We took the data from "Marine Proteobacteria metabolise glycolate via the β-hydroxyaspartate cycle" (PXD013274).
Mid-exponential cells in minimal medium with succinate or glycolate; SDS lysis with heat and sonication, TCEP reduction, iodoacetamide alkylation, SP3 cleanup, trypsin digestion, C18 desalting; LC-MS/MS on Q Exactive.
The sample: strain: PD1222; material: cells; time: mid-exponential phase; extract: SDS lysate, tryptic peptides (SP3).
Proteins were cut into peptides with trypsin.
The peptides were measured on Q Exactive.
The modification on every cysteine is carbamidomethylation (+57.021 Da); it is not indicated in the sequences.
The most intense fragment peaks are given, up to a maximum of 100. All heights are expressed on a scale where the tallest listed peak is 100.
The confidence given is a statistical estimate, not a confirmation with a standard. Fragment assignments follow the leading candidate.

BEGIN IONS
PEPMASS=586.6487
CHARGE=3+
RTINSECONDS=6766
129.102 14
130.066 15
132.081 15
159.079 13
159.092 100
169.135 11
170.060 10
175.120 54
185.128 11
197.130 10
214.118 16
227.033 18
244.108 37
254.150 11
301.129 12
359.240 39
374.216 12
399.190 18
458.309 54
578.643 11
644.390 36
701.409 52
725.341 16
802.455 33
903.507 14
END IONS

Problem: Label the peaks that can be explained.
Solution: y1 +R 175.120, y3 +AL 359.240, y4 +V 458.309, y5 +W 644.390, y6 +G 701.409, y7 +T 802.455, y8 +T 903.507, b2 +WG 244.108, int AL 185.128, int VN 214.118, imm(W) 159.092

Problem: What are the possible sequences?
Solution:
1. WGLVNVGETTGWVALR: firm

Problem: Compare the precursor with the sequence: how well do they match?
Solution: With a calculated m/z of 586.6493, the error comes to -1.0 ppm.

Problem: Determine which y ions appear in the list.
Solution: y1, y3, y4, y5, y6, y7 and y8.

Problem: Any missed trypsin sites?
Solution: No missed cleavages.